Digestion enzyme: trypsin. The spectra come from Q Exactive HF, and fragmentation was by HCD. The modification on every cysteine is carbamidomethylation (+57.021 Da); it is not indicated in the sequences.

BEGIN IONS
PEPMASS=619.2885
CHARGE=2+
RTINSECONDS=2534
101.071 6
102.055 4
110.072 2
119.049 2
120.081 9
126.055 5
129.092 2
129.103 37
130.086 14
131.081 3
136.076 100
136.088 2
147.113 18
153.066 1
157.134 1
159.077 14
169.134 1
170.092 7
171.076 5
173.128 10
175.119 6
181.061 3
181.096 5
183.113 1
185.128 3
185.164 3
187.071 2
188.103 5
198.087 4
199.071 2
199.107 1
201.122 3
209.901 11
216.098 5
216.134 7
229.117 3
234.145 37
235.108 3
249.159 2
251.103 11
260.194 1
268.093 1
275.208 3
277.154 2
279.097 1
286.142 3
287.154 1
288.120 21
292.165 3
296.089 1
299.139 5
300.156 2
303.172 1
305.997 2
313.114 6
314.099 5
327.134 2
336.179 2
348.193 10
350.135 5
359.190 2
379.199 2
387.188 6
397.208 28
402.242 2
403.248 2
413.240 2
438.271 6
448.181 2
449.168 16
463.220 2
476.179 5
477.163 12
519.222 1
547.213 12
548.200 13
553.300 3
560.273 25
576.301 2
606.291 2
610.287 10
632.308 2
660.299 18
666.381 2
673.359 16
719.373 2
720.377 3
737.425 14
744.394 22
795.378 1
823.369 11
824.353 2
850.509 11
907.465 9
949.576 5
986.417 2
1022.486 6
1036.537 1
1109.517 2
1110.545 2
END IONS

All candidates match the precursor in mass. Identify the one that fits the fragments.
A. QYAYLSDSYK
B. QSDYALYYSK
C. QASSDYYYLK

B: QSDYALYYSK.

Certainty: firm, 99%
Annotated peaks: 101.071 (a(1)), 129.103 (y(1)-H2O), 130.086 (y(1)-NH3), 136.076 (immonium Y), 147.113 (y(1)), 157.134 (internal AL-CO), 185.128 (internal AL), 188.103 (a(2)), 198.087 (b(2)-H2O), 199.071 (b(2)-NH3), 216.098 (b(2)), 216.134 (y(2)-H2O), 234.145 (y(2)), 235.108 (internal YA), 249.159 (internal LY-CO), 251.103 (internal YS), 277.154 (internal LY), 279.097 (internal DY), 299.139 (internal YY-CO), 313.114 (b(3)-H2O), 314.099 (b(3)-NH3), 327.134 (internal YY), 348.193 (internal YAL), 350.135 (internal DYA), 379.199 (y(3)-H2O), 397.208 (y(3)), 463.220 (internal DYAL), 476.179 (b(4)-H2O), 477.163 (b(4)-NH3), 547.213 (b(5)-H2O), 548.200 (b(5)-NH3), 560.273 (y(4)), 610.287 (parent-H2O^2+), 660.299 (b(6)-H2O), 673.359 (y(5)), 744.394 (y(6)), 823.369 (b(7)-H2O), 824.353 (b(7)-NH3), 907.465 (y(7)), 1022.486 (y(8)), 1109.517 (y(9))